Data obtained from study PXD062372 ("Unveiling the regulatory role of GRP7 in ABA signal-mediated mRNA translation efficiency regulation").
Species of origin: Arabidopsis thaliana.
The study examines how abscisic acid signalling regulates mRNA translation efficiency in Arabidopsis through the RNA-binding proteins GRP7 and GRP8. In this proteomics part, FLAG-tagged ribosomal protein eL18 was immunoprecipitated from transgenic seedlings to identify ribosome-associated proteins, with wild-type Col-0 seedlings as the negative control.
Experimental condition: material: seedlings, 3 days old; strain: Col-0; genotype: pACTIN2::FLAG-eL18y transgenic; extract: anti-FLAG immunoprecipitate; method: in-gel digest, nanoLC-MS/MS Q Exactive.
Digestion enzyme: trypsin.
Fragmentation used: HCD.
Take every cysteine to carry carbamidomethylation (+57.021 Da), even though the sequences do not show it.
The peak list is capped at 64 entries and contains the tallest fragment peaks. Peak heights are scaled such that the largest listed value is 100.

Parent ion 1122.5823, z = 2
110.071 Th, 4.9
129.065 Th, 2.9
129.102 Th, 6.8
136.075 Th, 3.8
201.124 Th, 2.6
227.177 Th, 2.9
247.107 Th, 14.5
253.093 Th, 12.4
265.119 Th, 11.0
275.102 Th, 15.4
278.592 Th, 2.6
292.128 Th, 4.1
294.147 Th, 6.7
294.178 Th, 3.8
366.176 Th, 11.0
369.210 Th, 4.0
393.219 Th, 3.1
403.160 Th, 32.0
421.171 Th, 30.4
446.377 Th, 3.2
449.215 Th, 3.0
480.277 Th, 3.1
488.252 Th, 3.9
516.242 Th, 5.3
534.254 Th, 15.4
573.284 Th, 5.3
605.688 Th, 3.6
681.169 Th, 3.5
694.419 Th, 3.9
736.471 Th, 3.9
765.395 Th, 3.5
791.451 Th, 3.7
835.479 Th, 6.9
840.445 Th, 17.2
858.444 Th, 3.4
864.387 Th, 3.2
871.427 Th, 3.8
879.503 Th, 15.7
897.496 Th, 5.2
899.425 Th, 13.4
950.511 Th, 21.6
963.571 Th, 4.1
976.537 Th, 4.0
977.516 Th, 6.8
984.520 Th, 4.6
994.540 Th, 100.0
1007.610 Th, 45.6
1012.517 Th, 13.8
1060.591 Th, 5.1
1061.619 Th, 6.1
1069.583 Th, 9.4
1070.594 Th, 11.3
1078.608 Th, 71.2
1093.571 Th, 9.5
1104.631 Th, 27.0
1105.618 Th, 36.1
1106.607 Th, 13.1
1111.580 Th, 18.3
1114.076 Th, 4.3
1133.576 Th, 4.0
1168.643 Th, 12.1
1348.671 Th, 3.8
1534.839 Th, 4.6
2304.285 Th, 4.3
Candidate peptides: {"EYQIIDHLVGPTLKDEVM(ox)K": "99%"}
Modified residues: oxidation on M18
Formula: C100H162N24O32S
Calculated monoisotopic mass: 2243.1508 Da
Mass error: -0.3 ppm
Share of listed intensity explained: 35%
Measured neutral mass: 2243.150 Da
Ions assigned: y2 +M(ox)K = 294.147, y3 +V = 393.219, y6 +KDE = 765.395, y10 = 1133.576, y17^2 = 976.537, b3 +EYQ = 421.171, b4 +I = 534.254, b7 +IDH = 899.425, b8 +L = 1012.517, b9 +V = 1111.580, y1-18 = 129.102, y5-64 = 573.284, y10-64 = 1069.583, b2-18 = 275.102, b3-18 = 403.160, b4-18 = 516.242, b9-18 = 1093.571, b12-18 = 1348.671, a2 = 265.119, a7 = 871.427, a8 = 984.520, parent-17^2 = 1114.076, IDH internal = 366.176, GPTL internal = 369.210, H immonium = 110.071, Y immonium = 136.075, y10-64 iso1 = 1070.594